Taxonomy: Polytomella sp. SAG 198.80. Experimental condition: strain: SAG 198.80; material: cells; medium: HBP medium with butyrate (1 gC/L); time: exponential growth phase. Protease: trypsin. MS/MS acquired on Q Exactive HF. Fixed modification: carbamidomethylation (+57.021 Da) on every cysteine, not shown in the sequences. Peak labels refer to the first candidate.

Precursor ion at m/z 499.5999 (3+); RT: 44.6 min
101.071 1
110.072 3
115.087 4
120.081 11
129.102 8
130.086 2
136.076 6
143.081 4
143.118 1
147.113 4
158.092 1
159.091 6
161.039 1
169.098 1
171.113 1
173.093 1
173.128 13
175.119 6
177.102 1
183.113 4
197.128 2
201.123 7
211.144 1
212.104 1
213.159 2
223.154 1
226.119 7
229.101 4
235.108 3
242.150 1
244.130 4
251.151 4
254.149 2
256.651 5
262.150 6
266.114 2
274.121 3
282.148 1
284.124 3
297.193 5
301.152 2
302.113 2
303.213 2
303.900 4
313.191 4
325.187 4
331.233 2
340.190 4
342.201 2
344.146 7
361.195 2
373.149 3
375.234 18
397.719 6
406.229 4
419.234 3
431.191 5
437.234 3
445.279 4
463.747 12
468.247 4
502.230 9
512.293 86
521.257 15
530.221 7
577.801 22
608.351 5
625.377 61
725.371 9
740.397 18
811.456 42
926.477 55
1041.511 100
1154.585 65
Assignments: {"175.12": "y1", "262.15": "y2", "375.23": "y3", "512.29": "y4", "256.65": "y4^2", "625.38": "y5", "313.19": "y5^2", "811.46": "y6", "406.23": "y6^2", "926.48": "y7", "463.75": "y7^2", "1041.51": "y8", "521.26": "y8^2", "1154.59": "y9", "577.80": "y9^2", "143.08": "b2", "244.13": "b3", "158.09": "y1-NH3", "608.35": "y5-NH3", "397.72": "y6-NH3^2", "226.12": "b3-H2O", "325.19": "b4-H2O", "115.09": "a2", "173.09": "internal AT", "173.13": "internal TV-CO", "183.11": "internal TV-H2O", "201.12": "internal TV", "213.16": "internal VL", "223.15": "internal IH-CO", "251.15": "internal IH", "302.11": "internal DW", "344.15": "internal LDD", "530.22": "internal LDDW", "110.07": "imm H", "159.09": "imm W"}
Hits:
1. AATVLDDWIHLSR (0.99)
PTMs: none | Error: -0.3 ppm | Share of listed intensity explained: 81% | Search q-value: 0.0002 | Measured neutral mass: 1495.778 Da | Order not fixed by the main ion series: none